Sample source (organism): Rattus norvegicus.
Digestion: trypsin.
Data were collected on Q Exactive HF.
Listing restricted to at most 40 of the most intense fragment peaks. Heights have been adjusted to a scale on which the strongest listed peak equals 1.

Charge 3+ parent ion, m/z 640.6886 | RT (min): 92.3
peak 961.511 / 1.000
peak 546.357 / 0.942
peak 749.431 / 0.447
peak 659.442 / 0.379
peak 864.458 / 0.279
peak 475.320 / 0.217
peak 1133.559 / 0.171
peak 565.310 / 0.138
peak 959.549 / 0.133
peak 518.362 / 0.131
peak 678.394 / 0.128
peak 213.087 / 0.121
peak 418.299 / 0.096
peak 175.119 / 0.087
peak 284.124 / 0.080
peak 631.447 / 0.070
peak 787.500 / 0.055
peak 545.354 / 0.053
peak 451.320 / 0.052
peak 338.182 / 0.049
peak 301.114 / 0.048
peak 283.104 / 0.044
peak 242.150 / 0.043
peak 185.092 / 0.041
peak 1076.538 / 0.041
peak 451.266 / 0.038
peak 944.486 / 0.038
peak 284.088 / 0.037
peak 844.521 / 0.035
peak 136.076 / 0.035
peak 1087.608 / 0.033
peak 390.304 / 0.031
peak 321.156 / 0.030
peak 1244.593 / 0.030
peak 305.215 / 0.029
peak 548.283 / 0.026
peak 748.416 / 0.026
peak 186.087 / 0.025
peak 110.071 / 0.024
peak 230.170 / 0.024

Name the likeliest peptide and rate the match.
(+304.21)-LGALQGDPDALNLYR, confident, 99%

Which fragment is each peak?
136.076 (immonium Y), 175.119 (y1+), 185.092 (int DP-CO), 186.087 (int QG), 213.087 (int DP), 242.150 (int LQ), 284.124 (int PDA), 301.114 (int QGD), 305.215 (intact tag), 321.156 (y2-NH3+), 338.182 (y2+), 390.304 (a1+), 418.299 (b1+), 451.266 (y3+), 475.320 (b2+), 518.362 (a3+), 546.357 (b3+), 548.283 (y4-NH3+), 565.310 (y4+), 631.447 (a4+), 659.442 (b4+), 678.394 (y5+), 749.431 (y6+), 787.500 (b5+), 844.521 (b6+), 864.458 (y7+), 944.486 (y8-NH3+), 959.549 (b7+), 961.511 (y8+), 1076.538 (y9+), 1133.559 (y10+), 1244.593 (y11-NH3+)

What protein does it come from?
Vacuolar protein sorting-associated protein 18 homolog (Vps18, F7F0E9), residues 503 to 517.

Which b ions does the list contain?
b1, b2, b3, b4, b5, b6 and b7.

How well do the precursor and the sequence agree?
The expected m/z is 640.6885, making the error +0.1 ppm.

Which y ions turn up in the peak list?
y1, y2, y3, y4, y5, y6, y7, y8, y9 and y10.